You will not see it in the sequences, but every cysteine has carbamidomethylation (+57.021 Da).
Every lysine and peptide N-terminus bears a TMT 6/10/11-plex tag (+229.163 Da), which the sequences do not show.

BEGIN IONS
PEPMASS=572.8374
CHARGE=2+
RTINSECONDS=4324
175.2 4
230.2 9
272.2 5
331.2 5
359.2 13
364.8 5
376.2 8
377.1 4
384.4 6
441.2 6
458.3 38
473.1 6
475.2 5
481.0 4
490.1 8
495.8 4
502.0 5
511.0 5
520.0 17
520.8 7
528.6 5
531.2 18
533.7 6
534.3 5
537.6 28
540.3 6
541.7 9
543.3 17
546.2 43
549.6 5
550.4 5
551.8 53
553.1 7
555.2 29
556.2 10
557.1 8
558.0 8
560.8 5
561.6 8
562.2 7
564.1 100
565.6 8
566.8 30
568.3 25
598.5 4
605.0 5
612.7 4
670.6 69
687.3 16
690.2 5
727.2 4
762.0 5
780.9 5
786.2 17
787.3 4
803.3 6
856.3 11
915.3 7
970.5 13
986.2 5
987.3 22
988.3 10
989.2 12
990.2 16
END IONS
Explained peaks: 175.2 -> y(1), 475.2 -> y(3), 687.3 -> y(5), 786.2 -> y(6), 359.2 -> b(1), 458.3 -> b(2), 670.6 -> b(4), 856.3 -> b(5), 970.5 -> b(6), 331.2 -> a(1), 543.3 -> a(3), 564.1 -> precursor-18^2, 787.3 -> y(6) 13C
Best match: EVIVWNR
Estimated confidence: 85%
PTMs: only the fixed ones
Elemental formula: C50[13C]4H86N13[15N]O13
Cleavages seen: 5 of 6
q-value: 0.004
Precursor neutral mass: 1143.660 Da
Residues whose order the peaks leave open: I3-V4

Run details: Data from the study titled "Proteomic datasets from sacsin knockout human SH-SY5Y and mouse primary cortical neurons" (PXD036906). Species sampled: Mus musculus. Protease: trypsin. Which fragmentation method? CID. Expect fragment mass errors of up to 0.5 m/z.